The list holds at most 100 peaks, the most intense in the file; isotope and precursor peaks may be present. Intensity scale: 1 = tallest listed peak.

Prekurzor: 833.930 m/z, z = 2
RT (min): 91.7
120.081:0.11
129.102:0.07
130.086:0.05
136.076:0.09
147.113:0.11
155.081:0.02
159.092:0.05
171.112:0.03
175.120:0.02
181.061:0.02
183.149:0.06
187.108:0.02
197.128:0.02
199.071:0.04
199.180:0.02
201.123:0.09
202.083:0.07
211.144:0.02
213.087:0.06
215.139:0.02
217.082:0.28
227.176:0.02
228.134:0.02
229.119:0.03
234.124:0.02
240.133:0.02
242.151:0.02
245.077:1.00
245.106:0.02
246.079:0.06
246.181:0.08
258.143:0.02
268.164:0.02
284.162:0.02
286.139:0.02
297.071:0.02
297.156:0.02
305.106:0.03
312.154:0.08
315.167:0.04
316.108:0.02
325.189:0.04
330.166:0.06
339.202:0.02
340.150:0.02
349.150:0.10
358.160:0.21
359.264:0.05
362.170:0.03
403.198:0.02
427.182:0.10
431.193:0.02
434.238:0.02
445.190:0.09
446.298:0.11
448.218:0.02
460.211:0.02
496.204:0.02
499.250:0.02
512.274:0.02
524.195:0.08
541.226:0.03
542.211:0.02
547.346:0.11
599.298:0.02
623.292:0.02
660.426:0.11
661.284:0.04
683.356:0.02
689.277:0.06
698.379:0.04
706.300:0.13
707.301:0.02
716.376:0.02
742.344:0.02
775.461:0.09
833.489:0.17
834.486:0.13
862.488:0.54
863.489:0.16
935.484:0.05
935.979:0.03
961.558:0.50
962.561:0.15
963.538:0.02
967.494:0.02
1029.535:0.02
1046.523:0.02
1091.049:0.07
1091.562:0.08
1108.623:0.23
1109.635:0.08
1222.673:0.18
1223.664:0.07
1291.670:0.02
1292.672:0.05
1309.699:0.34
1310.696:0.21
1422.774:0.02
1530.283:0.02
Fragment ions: y1 147.113; y2 246.181; y3 359.264; y4 446.298; y5 547.346; y6 660.426; y7 775.461; y8 862.488; y9 961.558; y10 1108.623; y11 1222.673; y12 1309.699; y13 1422.774; b2 245.077; b3 358.160; b4 445.190; b6 706.300; y1-H2O 129.102; y1-NH3 130.086; y12-H2O 1291.670; y12-NH3 1292.672; b3-H2O 340.150; b4-H2O 427.182; b5-H2O 541.226; b5-NH3 542.211; b6-NH3 689.277; a2 217.082; a3 330.166; int(VS) 187.108; int(LT-H2O) 197.128; int(IS) 201.123; int(SN) 202.083; int(LT) 215.139; int(DL) 229.119; int(ISN-H2O) 297.156; int(ISN) 315.167; int(SNF) 349.150; int(SNFV) 448.218; imm(F) 120.081; b2 isotope 246.079; b6 isotope 707.301; y8 isotope 863.489; y9 isotope 962.561; y10 isotope 1109.635; y12 isotope 1310.696
Match: DEISNFVSDLTSLVK
Probability correct: 0.99
PTMs: none | Share of listed intensity explained: 75% | Backbone bonds with an ion: 13 of 14 | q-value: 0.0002 | Precursor neutral mass: 1665.845 Da

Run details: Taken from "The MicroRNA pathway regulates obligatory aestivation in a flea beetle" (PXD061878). The sample was taken from Psylliodes chrysocephalus. The sample: material: whole body, adult females (pool of 4). Enzyme used for proteolysis: trypsin. These are HCD spectra acquired on Q Exactive.